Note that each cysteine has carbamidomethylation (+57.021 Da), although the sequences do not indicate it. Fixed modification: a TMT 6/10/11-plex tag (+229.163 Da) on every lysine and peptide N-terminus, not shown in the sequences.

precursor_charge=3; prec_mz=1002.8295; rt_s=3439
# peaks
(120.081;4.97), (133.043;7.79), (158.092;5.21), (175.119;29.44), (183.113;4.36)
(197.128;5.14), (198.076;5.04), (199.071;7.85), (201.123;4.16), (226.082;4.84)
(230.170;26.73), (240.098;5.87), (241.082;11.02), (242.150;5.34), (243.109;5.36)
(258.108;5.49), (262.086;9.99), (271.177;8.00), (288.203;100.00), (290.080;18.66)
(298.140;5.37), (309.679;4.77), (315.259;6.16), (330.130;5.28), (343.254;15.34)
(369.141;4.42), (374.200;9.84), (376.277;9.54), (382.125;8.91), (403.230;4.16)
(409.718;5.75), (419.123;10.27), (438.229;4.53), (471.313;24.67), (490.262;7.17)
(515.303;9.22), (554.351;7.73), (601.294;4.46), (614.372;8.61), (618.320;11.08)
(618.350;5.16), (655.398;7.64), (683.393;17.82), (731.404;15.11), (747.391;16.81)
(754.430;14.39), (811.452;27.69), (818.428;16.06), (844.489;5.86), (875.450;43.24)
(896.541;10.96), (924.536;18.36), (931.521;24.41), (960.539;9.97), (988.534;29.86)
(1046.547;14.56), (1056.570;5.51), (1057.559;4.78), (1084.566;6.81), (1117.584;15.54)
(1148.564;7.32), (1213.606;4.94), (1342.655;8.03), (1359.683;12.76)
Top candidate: LQM(ox)EAGLCEEQLNQADSLLQSDIR
How sure: 0.99
Modified residues: oxidation on M3
Molecular formula: C121[13C]4H209N34[15N]O46S2
Matched intensity: 82%
Backbone bonds with an ion: 19 of 23
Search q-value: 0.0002
Protein match: Plectin (Plec, A0A0G2K5T2)
Protein positions: 606-629
Species: Rattus norvegicus
Residues whose order the peaks leave open: E9-L12, N13-Q14
Fragment annotation: 133.043 imm C(cam), 158.092 y1-NH3, 175.119 y1, 183.113 int SL-H2O, 201.123 int SL, 230.170 intact tag, 240.098 int EQ-H2O, 242.150 int QL, 243.109 int NQ, 258.108 int EQ, 262.086 int CE-CO, 271.177 y2-NH3, 288.203 y2, 290.080 int CE, 315.259 a1, 343.254 b1, 403.230 y3, 419.123 int CEE, 471.313 b2, 490.262 y4, 554.351 b3-CH4SO, 601.294 y5-NH3, 618.320 y5, 618.350 b3, 683.393 b4-CH4SO, 731.404 y6, 747.391 b4, 754.430 b5-CH4SO, 811.452 b6-CH4SO, 818.428 b5, 844.489 y7, 875.450 b6, 924.536 b7-CH4SO, 931.521 y8, 960.539 a7, 988.534 b7, 1046.547 y9, 1084.566 b8-CH4SO, 1117.584 y10, 1148.564 b8, 1213.606 b9-CH4SO, 1342.655 y12-NH3, 1359.683 y12

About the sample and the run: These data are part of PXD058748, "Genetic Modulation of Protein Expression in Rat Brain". Source species: Rattus norvegicus. Recorded for this sample: material: whole brain. Protease for the digest: trypsin. Data were collected with HCD fragmentation on Orbitrap Fusion.